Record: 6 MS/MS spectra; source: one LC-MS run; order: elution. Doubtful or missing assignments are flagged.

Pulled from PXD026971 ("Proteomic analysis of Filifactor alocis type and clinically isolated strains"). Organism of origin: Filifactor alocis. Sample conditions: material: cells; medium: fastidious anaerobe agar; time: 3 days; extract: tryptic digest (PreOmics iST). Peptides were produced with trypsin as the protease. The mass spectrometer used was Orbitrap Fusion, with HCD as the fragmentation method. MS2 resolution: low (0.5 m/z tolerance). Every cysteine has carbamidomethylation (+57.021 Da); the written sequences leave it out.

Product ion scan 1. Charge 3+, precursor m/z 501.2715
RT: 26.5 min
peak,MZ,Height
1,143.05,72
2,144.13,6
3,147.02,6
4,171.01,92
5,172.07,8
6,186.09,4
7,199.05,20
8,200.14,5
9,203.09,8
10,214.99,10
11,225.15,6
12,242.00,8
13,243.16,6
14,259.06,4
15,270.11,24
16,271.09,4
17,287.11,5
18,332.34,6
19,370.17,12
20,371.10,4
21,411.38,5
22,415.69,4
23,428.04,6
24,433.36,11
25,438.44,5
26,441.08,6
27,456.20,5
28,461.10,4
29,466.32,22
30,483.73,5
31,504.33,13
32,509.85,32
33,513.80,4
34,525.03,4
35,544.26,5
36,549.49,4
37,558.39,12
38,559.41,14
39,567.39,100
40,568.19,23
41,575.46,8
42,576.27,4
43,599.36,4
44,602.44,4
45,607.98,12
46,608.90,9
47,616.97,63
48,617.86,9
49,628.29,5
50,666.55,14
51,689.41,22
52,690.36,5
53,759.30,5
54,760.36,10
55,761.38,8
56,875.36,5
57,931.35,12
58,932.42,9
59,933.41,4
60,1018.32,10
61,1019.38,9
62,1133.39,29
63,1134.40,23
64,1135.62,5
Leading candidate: AVVVNSGNAN(deam)AATGKK [35%] / AVVVN(deam)SGNANAATGKK [35%] / AVVVNSGN(deam)ANAATGKK [25%]
These differ only in where the modification sits.
Protein's organism: Filifactor alocis
Labelled peaks for the first candidate:
143.05  a2
147.02  y1
171.01  b2
242.00  a3 or b5++
270.11  b3
332.34  y3
433.36  y4
466.32  b5-NH3 or y10++
504.33  y5
509.85  y11++
558.39  y12-H2O++ or y6-NH3
567.39  y12++
575.46  y6
607.98  y13-H2O++
616.97  y13++
666.55  y14++
875.36  y9
1133.39  y12
1134.40  y12 M+1

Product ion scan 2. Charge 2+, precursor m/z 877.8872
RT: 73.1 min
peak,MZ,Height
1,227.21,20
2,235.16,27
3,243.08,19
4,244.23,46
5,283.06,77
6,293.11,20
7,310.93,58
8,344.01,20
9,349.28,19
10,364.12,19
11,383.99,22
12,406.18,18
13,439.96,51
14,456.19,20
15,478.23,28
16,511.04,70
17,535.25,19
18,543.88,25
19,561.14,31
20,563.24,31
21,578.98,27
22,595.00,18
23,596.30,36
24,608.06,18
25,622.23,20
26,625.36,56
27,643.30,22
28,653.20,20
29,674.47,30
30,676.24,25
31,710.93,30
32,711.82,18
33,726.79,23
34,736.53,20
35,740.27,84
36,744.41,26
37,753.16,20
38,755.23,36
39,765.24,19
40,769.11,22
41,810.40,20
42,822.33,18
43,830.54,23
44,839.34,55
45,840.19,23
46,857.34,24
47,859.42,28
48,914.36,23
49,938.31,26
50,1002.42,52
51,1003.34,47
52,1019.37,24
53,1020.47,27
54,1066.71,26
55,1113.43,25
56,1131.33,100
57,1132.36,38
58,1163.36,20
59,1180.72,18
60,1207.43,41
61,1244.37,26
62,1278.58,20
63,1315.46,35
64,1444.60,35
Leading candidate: FYEAIEYVN(deam)M(ox)EMAK [95%]
Mass error: +1.1 ppm
Protein's organism: Filifactor alocis
Labelled peaks:
283.06  a2
293.11  b2-H2O
310.93  b2
349.28  y3
439.96  b3
478.23  y4
511.04  b4
596.30  a5
625.36  y5
740.27  y6
753.16  b6
822.33  y7-NH3
839.34  y7
840.19  y7 M+1
1002.42  y8
1113.43  b9-NH3 or y9-H2O
1131.33  y9
1132.36  y9 M+1
1244.37  y10
1315.46  y11
1444.60  y12

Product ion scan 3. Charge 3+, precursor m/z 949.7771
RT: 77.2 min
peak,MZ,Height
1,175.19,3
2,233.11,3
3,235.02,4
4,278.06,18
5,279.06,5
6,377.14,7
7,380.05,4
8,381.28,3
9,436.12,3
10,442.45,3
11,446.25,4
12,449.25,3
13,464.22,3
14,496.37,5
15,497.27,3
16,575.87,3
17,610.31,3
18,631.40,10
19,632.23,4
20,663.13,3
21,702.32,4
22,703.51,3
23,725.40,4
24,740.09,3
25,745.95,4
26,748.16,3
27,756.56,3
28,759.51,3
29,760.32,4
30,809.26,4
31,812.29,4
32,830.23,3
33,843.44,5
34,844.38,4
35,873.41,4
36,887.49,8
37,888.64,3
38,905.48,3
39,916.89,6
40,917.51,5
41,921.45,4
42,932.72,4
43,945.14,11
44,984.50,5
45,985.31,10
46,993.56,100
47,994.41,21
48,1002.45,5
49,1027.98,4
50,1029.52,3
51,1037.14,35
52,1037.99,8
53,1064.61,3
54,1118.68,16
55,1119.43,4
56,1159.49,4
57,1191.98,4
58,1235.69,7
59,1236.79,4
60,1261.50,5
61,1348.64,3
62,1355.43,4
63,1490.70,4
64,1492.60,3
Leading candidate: YNVSFYSPGPEDNDMQDQKPFIVR as its M+1 isotope [99%]
Protein's organism: Filifactor alocis
Labelled peaks:
175.19  y1
278.06  b2
377.14  b3
446.25  b4-H2O
464.22  b4
631.40  y5
632.23  y5 M+1
759.51  y6
887.49  y7
888.64  y7 M+1
945.14  y16++
985.31  y17-NH3++ or y8-NH3
993.56  y17++
1002.45  y8
1037.14  y18++
1118.68  y19++
1191.98  y20++
1235.69  y21++
1490.70  y12

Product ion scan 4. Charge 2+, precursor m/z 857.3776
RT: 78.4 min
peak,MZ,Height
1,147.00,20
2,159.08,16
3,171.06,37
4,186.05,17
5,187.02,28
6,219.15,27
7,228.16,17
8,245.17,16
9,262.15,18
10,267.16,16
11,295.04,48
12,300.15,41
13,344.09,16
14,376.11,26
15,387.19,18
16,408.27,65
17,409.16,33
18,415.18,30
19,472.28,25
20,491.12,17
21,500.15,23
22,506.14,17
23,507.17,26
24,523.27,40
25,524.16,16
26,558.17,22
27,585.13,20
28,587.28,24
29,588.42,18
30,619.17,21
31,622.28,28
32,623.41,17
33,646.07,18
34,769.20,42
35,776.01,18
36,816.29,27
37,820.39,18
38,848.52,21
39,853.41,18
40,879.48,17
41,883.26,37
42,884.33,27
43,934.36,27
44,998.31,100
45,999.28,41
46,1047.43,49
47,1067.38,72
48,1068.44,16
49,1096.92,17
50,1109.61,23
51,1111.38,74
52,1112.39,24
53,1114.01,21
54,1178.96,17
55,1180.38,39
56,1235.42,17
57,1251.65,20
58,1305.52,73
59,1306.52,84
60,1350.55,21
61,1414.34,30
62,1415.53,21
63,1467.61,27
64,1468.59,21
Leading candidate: IGEN(deam)GMLDNFVM(ox)NDK [98%]
Mass error: +1.2 ppm
Protein's organism: Filifactor alocis
Labelled peaks:
147.00  y1
171.06  b2
262.15  y2
300.15  b3
376.11  y3
387.19  a4
415.18  b4
472.28  b5
506.14  y4-NH3
523.27  y4
524.16  y4 M+1
585.13  b6-H2O
622.28  y5
769.20  y6
848.52  p-H2O++
883.26  y7
998.31  y8
999.28  y8 M+1
1111.38  y9
1112.39  y9 M+1
1414.34  y12
1415.53  y12 M+1

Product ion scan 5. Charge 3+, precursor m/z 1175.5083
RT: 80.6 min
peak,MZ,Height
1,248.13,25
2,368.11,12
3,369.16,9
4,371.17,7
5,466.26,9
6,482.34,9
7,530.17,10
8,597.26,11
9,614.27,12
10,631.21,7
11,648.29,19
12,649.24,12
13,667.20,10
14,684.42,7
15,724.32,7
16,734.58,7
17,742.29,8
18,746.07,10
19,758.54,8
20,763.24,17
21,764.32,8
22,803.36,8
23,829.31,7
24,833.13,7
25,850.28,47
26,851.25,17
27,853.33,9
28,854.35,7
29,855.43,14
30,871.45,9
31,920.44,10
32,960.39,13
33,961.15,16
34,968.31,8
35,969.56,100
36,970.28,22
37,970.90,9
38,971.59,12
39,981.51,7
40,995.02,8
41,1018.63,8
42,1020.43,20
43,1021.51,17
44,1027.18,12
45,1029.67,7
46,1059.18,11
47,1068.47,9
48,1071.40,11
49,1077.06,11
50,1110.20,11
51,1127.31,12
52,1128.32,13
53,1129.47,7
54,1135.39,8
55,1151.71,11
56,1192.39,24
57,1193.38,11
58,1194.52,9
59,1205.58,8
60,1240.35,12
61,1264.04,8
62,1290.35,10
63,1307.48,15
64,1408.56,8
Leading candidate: DGLTNLQEQQLETDPSDDDTDGDGLSDGDEVTK as its M+2 isotope [99%]
Protein's organism: Filifactor alocis
Labelled peaks:
248.13  y2
482.34  y9++
597.26  b6-NH3 or y12++
614.27  b6
631.21  y6-NH3
648.29  y6
724.32  b7-H2O
742.29  b7
763.24  y7
764.32  y7 M+1
850.28  y8
851.25  y8 M+1
853.33  b8-H2O
871.45  b8
960.39  y19-H2O++
969.56  y19++
981.51  b9-H2O
1020.43  y10
1027.18  y20++
1068.47  y21-H2O++
1127.31  b10
1135.39  y11
1192.39  y12
1193.38  y12 M+1
1307.48  y13
1408.56  y14

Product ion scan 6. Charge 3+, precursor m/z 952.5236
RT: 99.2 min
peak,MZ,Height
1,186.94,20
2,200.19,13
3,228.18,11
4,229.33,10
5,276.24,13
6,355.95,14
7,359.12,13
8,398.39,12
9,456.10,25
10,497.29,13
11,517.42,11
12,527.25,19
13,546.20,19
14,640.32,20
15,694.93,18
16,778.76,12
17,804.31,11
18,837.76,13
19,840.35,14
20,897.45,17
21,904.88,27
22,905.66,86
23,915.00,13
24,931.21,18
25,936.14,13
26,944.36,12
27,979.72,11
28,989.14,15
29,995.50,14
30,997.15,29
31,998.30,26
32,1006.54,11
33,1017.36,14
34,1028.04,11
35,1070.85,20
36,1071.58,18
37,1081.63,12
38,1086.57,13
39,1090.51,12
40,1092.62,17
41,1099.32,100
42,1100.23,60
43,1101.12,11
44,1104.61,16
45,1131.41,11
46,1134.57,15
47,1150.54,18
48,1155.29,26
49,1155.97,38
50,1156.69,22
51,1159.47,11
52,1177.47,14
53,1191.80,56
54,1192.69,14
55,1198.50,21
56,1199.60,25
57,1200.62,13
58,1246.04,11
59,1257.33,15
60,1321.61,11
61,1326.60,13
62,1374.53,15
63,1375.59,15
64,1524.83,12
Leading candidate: EGTGEALGFAIPINSAKPIIEQVITTGK as its M+1 isotope [65%] / EGTGEALGFAIPINSAKPIIEQ(deam)VITTGK [10%] / EGTGEALGFAIPIN(deam)SAKPIIEQVITTGK [5%]
Protein's organism: Filifactor alocis
Labelled peaks for the first candidate:
186.94  b2
456.10  b5-H2O
527.25  b6-H2O
640.32  b7-H2O
837.76  y24+++
904.88  y17++
997.15  y19++
1070.85  y20++
1099.32  y21++
1155.97  y22++
1198.50  y11